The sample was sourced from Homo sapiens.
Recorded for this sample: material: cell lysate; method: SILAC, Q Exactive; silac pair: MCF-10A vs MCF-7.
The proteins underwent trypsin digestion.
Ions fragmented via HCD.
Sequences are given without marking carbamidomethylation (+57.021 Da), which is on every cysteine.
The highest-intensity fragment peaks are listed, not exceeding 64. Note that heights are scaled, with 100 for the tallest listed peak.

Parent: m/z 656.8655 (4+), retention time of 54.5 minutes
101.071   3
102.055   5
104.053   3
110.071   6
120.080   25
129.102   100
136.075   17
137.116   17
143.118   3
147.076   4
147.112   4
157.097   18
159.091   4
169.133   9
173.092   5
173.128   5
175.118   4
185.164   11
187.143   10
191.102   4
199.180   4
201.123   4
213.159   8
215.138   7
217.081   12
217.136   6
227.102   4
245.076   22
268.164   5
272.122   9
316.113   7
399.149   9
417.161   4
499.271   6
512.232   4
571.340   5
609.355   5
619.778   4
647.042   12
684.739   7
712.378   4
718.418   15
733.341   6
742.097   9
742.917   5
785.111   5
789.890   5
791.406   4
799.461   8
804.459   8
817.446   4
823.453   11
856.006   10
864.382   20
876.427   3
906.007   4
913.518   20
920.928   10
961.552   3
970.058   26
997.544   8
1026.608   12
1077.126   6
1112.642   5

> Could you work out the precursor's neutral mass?
2623.433 Da, i.e. (m/z − 1.00728) × 4.

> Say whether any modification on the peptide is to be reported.
Negative.

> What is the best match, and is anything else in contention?
  GVDEATIIDILTKRNNAQRQQIK - very high, 99%

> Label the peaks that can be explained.
101.071 imm(Q) | 102.055 imm(E) | 129.102 a2 | 147.112 y1 | 157.097 b2 | 173.092 int. AT | 187.143 int. TI-CO | 215.138 int. TI | 217.081 int. DE-CO | 245.076 int. DE | 272.122 b3 | 316.113 int. DEA | 417.161 int. DEAT | 647.042 y16^3 | 684.739 y17^3 | 718.418 y18^3 | 742.097 y19^3 | 742.917 y12^2 | 785.111 y20^3 | 799.461 y13^2 | 823.453 y21^3 | 856.006 y14^2 | 913.518 y15^2 | 961.552 y16-NH3^2 | 970.058 y16^2 | 1026.608 y17^2 | 1077.126 y18^2 | 1112.642 y19^2

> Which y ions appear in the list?
y1, y12, y13, y14, y15, y16, y17, y18, y19, y20 and y21.

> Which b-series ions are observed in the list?
b2 and b3.

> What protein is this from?
Annexin A1 (ANXA1, P04083), residues 59 to 81.

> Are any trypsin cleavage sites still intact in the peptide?
Cleavage did not occur after K13, R14 and R19; the total is 3.